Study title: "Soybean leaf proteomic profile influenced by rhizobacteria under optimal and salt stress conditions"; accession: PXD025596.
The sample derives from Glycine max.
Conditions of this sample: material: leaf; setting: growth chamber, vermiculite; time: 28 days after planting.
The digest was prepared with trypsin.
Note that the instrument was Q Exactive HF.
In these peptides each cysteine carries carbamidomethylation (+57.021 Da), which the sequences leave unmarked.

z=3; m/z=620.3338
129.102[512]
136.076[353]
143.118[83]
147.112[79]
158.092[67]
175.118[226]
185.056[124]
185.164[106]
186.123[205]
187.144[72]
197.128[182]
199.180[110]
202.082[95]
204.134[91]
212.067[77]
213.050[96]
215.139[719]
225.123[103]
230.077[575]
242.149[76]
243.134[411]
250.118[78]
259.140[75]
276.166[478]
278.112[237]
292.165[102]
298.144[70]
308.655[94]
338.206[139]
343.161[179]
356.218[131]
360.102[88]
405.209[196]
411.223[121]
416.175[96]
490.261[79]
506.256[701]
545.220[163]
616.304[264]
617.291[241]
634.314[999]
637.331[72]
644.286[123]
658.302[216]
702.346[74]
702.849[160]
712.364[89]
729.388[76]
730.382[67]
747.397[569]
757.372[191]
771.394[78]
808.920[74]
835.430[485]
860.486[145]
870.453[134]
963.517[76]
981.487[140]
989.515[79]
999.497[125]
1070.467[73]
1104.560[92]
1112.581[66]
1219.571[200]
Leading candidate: ELLVGKDDELLQTETR
Match probability: 0.90
Mods: none; Theoretical neutral mass: 1857.9684 Da; Precursor error: +6.0 ppm
Peaks accounted for: 158.092 y1-NH3, 175.118 y1, 186.123 internal GK, 215.139 a2, 225.123 b2-H2O, 242.149 internal LQ, 243.134 b2, 259.140 y2-NH3, 276.166 y2, 308.655 y5-H2O++, 338.206 b3-H2O, 356.218 b3, 360.102 internal DDE, 405.209 y3, 416.175 internal GKDD, 506.256 y4, 616.304 y5-H2O, 617.291 y5-NH3, 634.314 y5, 702.849 y12++, 729.388 y6-H2O, 747.397 y6, 808.920 y14++, 860.486 y7, 870.453 b8, 981.487 b9-H2O, 989.515 y8, 999.497 b9, 1104.560 y9, 1112.581 b10, 1219.571 y10
Likely interfering peptide: DNLIYNYKPTFGGTAGK (3+), giving 147.112 y1, 204.134 y2, 230.077 b2, 343.161 b3, 490.261 y6, 637.331 y7, 835.430 y9